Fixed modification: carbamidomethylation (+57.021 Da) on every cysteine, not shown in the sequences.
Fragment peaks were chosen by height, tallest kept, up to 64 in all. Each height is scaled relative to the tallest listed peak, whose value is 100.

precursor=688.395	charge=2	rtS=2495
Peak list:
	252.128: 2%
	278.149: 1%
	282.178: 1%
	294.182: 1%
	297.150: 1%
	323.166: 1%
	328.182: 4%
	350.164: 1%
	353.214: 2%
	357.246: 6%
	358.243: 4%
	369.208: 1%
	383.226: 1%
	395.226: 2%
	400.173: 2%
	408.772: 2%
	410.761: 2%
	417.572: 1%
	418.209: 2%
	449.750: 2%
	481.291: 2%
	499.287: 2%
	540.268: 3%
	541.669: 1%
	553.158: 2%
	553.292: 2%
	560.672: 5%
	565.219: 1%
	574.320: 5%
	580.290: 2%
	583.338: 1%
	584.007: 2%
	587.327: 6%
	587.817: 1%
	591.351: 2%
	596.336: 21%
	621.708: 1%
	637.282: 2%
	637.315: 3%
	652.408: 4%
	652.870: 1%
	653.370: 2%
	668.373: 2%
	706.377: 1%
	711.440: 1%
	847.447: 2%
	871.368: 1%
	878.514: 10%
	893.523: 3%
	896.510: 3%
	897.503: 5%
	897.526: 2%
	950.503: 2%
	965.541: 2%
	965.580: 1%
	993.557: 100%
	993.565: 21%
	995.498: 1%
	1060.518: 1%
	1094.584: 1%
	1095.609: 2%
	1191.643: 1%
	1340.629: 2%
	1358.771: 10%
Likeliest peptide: ALPTPPVVEDPLK, probability 99%
Modifications: none
Intensity explained: 30%
Backbone bonds with an ion: 6 of 12
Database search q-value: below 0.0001
From protein: Acetyl-coenzyme A carboxylase carboxyl transferase subunit beta (accD, B8H660)
Taxon: Caulobacter vibrioides
Neutral mass: 1374.775 Da
Termini: one end was not made by the enzyme
Annotation: 282.178 = b3; 328.182 = internal VVE; 357.246 = y3; 383.226 = b4; 395.226 = internal TPPV; 587.327 = y11-H2O 2+; 587.817 = y11-NH3 2+; 596.336 = y11 2+; 637.315 = internal PPVVED; 652.870 = y12 2+; 653.370 = y12 2+ isotope; 878.514 = y8-H2O; 896.510 = y8; 993.565 = y9; 1094.584 = y10; 1191.643 = y11

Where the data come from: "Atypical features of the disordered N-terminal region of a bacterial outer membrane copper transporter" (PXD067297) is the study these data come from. Biological source: Caulobacter vibrioides NA1000. Conditions of this sample: strain: NA1000; medium: PYE. The proteins had been digested by trypsin. Spectra were acquired on timsTOF Pro.